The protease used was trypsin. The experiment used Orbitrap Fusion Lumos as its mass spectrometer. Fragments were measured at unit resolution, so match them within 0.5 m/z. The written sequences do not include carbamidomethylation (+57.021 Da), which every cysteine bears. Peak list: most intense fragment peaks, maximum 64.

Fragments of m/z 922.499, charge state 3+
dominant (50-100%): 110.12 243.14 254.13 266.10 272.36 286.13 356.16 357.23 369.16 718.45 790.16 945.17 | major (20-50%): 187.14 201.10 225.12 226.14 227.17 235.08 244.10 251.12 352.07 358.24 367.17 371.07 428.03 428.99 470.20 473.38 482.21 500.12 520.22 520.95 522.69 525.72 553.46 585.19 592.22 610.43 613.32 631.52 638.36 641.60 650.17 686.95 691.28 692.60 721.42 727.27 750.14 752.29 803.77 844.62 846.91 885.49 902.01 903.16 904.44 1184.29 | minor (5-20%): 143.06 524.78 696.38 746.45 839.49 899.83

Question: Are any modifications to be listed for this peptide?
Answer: No modification to report.

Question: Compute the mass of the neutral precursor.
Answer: 2764.475 Da, i.e. (m/z − 1.00728) × 3.

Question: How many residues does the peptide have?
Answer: It has 24 residues.

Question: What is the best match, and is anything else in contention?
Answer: IDGITIHQSLAIIEYLEETRPTPR
Certainty: 99%

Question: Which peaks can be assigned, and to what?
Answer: 110.12: immonium H, 187.14: y3²⁺, 201.10: a2, 254.13: y2-H2O, 272.36: y2, 286.13: b3, 428.99: y7²⁺, 470.20: y4, 482.21: b5-H2O, 500.12: b5, 613.32: b6, 631.52: y10²⁺ or b12²⁺, 718.45: y18³⁺, 727.27: y6, 750.14: b7 or y19-H2O³⁺, 752.29: y12²⁺, 839.49: y7-NH3, 844.62: y14²⁺, 1184.29: y20²⁺

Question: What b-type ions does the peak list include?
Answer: b3, b5 and b6.

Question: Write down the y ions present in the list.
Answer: y2, y3, y4, y6, y7, y12, y14, y18 and y20.